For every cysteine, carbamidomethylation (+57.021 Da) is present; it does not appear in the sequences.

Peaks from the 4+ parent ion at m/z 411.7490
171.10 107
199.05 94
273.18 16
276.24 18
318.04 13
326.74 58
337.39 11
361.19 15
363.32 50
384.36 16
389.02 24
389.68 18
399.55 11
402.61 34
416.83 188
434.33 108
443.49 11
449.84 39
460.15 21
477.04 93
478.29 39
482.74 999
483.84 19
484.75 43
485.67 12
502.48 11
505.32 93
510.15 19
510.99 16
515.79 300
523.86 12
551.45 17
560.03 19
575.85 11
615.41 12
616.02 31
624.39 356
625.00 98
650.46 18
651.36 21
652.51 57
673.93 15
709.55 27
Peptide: VVVVPHKHNGVFIAK
Reliability: 98%
Bonds covered: 4 of 14
Identified fragments:
m/z 171.10: a2
m/z 199.05: b2
m/z 416.83: y11^3
m/z 449.84: y12^3
m/z 482.74: y13^3
m/z 515.79: y14^3
m/z 624.39: y11^2

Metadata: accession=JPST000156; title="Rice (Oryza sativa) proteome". The sample was obtained from Oryza sativa. Tryptic digests of cultured rice cell proteins, optionally fractionated by SCX or IEF; nanoLC-MS/MS on an LTQ Orbitrap hybrid ion trap-orbitrap. Recorded for this sample: material: undifferentiated cultured cells; extract: tryptic digest. The digestion used trypsin. Acquisition was done on LTQ Orbitrap. The fragment scans are low resolution (about ±0.5 m/z).